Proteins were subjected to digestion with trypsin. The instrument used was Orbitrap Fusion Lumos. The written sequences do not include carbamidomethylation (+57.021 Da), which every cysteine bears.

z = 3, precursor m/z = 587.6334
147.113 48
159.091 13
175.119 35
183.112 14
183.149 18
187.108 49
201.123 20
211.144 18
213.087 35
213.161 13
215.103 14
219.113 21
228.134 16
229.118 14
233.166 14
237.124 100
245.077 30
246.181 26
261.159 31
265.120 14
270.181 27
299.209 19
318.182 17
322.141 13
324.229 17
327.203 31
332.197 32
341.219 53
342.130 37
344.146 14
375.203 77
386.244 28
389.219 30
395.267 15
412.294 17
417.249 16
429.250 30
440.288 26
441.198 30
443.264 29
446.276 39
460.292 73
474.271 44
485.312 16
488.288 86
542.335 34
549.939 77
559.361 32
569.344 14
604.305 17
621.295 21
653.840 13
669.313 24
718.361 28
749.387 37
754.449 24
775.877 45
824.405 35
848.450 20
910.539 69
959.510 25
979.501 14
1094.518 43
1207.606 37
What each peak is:
147.113: y1
246.181: y2
621.295: y5
749.387: y6
848.450: y7
979.501: y8
1094.518: y9
1207.606: y10
604.305: y10 2+
653.840: y11 2+
718.361: y12 2+
775.877: y13 2+
824.405: y14 2+
549.939: y14 3+
211.144: b2
183.149: a2
342.130: internal PDE
344.146: internal DEV
441.198: internal PDEV
669.313: internal PDEVID
What it could be: {"IPDEVIDMVKDEMVK": 0.99}
Calculated monoisotopic mass: 1759.8736 Da | Mass error: +2.7 ppm | Explained intensity: 31% | Measured neutral mass: 1759.878 Da